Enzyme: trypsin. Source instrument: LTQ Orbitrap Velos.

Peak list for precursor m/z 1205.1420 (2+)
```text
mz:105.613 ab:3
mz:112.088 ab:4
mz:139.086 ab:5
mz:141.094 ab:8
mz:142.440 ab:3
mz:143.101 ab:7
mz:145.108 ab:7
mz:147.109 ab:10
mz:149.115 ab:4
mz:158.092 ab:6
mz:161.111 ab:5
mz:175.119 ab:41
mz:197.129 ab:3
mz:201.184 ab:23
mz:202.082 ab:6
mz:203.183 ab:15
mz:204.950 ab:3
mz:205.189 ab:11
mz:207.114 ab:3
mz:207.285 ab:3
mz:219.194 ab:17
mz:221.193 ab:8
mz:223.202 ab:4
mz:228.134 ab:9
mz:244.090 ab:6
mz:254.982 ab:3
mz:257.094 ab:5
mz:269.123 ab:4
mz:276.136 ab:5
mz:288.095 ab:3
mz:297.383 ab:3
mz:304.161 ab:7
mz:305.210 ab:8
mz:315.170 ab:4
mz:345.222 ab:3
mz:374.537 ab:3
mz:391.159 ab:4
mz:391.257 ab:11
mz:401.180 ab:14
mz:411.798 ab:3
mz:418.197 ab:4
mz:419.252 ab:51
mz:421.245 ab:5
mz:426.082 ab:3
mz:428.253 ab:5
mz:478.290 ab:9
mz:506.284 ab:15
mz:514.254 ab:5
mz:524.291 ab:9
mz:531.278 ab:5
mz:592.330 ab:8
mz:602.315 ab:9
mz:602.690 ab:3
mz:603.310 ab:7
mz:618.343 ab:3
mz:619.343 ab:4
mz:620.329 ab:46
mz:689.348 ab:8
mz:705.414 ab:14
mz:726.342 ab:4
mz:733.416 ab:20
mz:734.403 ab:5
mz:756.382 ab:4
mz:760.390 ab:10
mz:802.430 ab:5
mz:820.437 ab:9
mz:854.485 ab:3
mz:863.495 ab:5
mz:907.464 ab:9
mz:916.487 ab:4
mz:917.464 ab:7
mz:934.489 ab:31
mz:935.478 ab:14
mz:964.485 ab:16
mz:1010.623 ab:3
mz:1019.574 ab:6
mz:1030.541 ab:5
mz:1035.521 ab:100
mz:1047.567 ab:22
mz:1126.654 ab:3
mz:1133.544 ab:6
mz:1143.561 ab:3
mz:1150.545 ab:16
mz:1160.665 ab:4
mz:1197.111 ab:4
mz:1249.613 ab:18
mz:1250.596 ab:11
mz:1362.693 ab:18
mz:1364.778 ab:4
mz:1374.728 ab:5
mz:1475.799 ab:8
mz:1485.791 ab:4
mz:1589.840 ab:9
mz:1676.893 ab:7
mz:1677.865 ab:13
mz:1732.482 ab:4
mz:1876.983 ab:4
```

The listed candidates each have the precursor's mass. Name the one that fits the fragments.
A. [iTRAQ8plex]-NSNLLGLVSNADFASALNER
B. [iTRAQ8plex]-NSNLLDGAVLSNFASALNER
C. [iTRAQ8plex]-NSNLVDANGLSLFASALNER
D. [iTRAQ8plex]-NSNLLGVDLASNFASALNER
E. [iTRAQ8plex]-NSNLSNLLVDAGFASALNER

Pick E, [iTRAQ8plex]-NSNLSNLLVDAGFASALNER.

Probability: 99%
Explained peaks:
ion	m/z
y10	1035.52
b1	419.25
b3	620.33
y1	175.12
b6	934.49
b7	1047.57
b4	733.42
y12	1249.61
y13	1362.69
y11	1150.55
y9	964.49
b2	506.28
a4	705.41
y3-NH3	401.18
a1	391.26
y7	760.39
y5	602.32
a2	478.29
b5	820.44
y8	907.46
y15	1589.84
int(NL)	228.13
intact tag	305.21
a3	592.33
y14	1475.80
y6	689.35
b3-NH3	603.31
y16	1676.89
y2	304.16
b6-NH3	917.46
a7	1019.57
y11-NH3	1133.54
y1-NH3	158.09
int(NE)	244.09
int(SN)	202.08
y4	531.28
b7-NH3	1030.54
int(AGF)	276.14
b10	1374.73
b5-H2O	802.43
y4-NH3	514.25
y3	418.20
b8	1160.67
b12-NH3	1485.79
int(DAGF)	391.16
b6-H2O	916.49
Imm-R-NH3	112.09